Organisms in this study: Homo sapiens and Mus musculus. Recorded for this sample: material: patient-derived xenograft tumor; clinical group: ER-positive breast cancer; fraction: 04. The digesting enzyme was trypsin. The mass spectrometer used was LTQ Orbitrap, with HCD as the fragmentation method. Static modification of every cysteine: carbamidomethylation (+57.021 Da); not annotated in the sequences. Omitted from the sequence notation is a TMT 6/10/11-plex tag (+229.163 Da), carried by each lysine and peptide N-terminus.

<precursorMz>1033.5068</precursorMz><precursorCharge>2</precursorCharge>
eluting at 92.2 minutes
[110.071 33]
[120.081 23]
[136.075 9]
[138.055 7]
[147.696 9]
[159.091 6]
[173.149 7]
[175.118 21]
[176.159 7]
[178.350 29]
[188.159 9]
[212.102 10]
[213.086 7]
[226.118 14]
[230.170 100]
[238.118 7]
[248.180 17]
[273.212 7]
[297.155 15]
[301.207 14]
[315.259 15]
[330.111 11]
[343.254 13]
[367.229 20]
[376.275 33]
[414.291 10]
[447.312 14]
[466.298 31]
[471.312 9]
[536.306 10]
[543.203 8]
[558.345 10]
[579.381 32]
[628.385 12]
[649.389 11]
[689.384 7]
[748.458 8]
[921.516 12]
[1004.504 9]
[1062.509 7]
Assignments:
175.118 → y1 +R
1062.509 → y9
343.254 → b1 +I
471.312 → b2 +Q
558.345 → b3 +S
689.384 → b4 +M
1004.504 → b6 +WE
315.259 → a1
159.091 → immonium W
230.170 → intact tag
Suggested sequence: IQSMWESWGNNMVVR (0.90)
Modified residues: only the fixed ones
Formula: C88[13C]4H141N24[15N]O25S2
Calculated monoisotopic mass: 2065.0076 Da
Explained intensity: 31%
Bond coverage: 6 of 14
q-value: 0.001
Neutral mass: 2064.999 Da
Order not fixed by the main ion series: W5-E6, S7-V14